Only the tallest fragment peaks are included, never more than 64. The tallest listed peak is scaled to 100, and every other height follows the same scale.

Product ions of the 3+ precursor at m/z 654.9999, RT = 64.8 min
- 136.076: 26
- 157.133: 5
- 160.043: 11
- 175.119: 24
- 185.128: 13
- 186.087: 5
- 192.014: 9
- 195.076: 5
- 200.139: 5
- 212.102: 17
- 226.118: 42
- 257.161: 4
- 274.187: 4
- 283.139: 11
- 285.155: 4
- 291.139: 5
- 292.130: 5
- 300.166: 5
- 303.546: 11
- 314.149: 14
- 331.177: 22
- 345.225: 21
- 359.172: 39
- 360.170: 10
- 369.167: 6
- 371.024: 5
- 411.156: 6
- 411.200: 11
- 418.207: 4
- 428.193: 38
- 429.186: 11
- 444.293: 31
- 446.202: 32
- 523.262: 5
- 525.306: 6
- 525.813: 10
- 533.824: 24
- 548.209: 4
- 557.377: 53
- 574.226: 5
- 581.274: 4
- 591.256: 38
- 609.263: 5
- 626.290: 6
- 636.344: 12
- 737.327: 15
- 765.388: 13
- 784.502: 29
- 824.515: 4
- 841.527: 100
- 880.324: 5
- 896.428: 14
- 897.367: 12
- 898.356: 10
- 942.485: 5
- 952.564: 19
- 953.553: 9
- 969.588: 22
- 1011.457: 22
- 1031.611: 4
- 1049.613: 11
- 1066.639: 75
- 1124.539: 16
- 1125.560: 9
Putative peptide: (+26)-QGFSYQC(cam)PQGQVIVAVR [90%]
PTMs: an acetaldehyde adduct on the N-terminus and carbamidomethylation on C7 | Theoretical neutral mass: 1961.9782 Da | Precursor mass error: -0.2 ppm | Share of listed intensity explained: 74% | Backbone bonds with an ion: 14 of 16 | Residues the ladder does not order: Q1-G2, Q11-V12
What each peak is: 175.119: y1 | 274.187: y2 | 345.225: y3 | 444.293: y4 | 557.377: y5 | 784.502: y7 | 841.527: y8 | 969.588: y9 | 1066.639: y10 | 533.824: y10(2+) | 212.102: b2 | 359.172: b3 | 446.202: b4 | 609.263: b5 | 737.327: b6 | 897.367: b7 | 257.161: y2-17 | 952.564: y9-17 | 1049.613: y10-17 | 525.306: y10-17(2+) | 195.076: b2-17 | 428.193: b4-18 | 591.256: b5-18 | 880.324: b7-17 | 331.177: a3 | 418.207: a4 | 581.274: a5 | 186.087: int. QG | 226.118: int. PQ | 283.139: int. PQG | 285.155: int. GQV | 292.130: int. YQ | 411.200: int. PQGQ | 136.076: imm(Y)

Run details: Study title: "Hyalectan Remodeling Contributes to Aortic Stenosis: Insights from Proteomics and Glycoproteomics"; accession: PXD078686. The sample was taken from Homo sapiens. Sample details: material: aortic valve leaflet; extract: 4 M guanidine hydrochloride extract (core matrisome), deglycosylated. Peptides were produced with trypsin as the protease. Setup: Q Exactive HF, HCD.